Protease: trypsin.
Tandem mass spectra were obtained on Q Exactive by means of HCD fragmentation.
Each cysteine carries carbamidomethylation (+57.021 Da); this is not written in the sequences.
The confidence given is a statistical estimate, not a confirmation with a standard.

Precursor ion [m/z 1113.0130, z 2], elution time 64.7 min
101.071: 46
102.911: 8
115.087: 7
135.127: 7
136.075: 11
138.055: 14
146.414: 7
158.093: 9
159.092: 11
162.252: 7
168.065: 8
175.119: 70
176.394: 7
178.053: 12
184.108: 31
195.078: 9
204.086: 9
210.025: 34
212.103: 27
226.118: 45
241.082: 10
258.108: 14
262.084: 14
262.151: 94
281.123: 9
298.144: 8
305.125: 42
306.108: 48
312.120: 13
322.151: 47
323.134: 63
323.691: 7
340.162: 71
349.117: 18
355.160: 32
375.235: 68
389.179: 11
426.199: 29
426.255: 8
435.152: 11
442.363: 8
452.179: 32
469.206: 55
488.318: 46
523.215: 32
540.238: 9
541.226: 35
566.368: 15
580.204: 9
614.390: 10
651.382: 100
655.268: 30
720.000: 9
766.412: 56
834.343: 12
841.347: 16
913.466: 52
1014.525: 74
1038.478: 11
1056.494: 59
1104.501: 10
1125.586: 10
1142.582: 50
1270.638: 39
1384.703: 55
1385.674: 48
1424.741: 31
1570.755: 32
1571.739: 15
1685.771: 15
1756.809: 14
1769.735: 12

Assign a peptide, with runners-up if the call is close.
NPQEADWNQQTFDYLLSR
Confidence: confident, 99%

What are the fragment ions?
101.071 [Q immonium], 136.075 [Y immonium], 158.093 [y1-NH3], 159.092 [W immonium], 175.119 [y1], 184.108 [a2], 195.078 [b2-NH3], 212.103 [b2], 226.118 [int(PQ)], 258.108 [int(QE)], 262.151 [y2], 322.151 [b3-H2O], 323.134 [b3-NH3], 340.162 [b3], 355.160 [int(PQE)], 375.235 [y3], 426.199 [int(PQEA)], 452.179 [b4-NH3], 469.206 [b4], 488.318 [y4], 523.215 [b5-NH3], 540.238 [b5], 541.226 [int(PQEAD)], 651.382 [y5], 655.268 [b6], 766.412 [y6], 841.347 [b7], 913.466 [y7], 1014.525 [y8], 1104.501 [precursor-NH3++], 1142.582 [y9], 1270.638 [y10], 1384.703 [y11], 1570.755 [y12], 1685.771 [y13], 1756.809 [y14]

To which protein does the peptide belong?
D-amino-acid oxidase (DAO, A0ABI8ACL7), residues 61 to 78.

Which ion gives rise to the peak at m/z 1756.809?
At m/z 1756.809 the ion is y14, which denotes the last 14 residues (ADWNQQTFDYLLSR), charge 1+.

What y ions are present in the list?
y1, y2, y3, y4, y5, y6, y7, y8, y9, y10, y11, y12, y13 and y14.

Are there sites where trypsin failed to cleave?
Missed sites: 0.